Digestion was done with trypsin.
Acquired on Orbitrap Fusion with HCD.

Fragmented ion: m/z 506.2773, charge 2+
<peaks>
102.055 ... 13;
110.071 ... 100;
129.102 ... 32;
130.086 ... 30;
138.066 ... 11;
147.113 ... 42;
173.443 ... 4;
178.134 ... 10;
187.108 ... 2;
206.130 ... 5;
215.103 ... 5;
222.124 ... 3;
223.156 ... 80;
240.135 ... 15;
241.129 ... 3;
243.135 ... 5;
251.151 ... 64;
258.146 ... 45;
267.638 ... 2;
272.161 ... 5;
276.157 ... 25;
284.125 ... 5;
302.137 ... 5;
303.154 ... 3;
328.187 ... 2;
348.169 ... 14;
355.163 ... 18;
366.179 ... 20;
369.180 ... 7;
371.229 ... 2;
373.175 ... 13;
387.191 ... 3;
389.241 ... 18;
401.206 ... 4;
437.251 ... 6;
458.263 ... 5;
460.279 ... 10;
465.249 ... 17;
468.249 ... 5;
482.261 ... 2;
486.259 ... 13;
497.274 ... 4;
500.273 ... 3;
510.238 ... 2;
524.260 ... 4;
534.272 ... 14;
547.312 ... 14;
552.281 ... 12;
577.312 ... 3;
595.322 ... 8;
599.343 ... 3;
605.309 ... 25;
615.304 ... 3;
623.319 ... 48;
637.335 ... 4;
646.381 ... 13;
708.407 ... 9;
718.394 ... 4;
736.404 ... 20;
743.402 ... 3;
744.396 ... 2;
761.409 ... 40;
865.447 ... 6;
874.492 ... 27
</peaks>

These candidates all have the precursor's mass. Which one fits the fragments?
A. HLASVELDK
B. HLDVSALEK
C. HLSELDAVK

HLDVSALEK, listed as B. Matched fragment ions of the b and y series: 6 for A, 15 for B and 6 for C.

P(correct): 0.99
Fragment ions: 102.055 imm E | 110.071 imm H | 129.102 y1-H2O | 130.086 y1-NH3 | 147.113 y1 | 187.108 int. VS | 215.103 int. DV | 223.156 a2 | 243.135 int. LE | 251.151 b2 | 258.146 y2-H2O | 267.638 b5-H2O++ | 272.161 int. SAL | 276.157 y2 | 284.125 int. DVS-H2O | 302.137 int. DVS | 303.154 b6-H2O++ | 328.187 int. LDV | 348.169 b3-H2O | 366.179 b3 | 371.229 y3-H2O | 373.175 int. DVSA | 389.241 y3 | 401.206 int. SALE | 437.251 a4 | 460.279 y4 | 465.249 b4 | 497.274 precursor-H2O++ | 534.272 b5-H2O | 547.312 y5 | 552.281 b5 | 595.322 a6 | 605.309 b6-H2O | 623.319 b6 | 646.381 y6 | 708.407 a7 | 718.394 b7-H2O | 736.404 b7 | 743.402 y7-H2O | 761.409 y7 | 865.447 b8 | 874.492 y8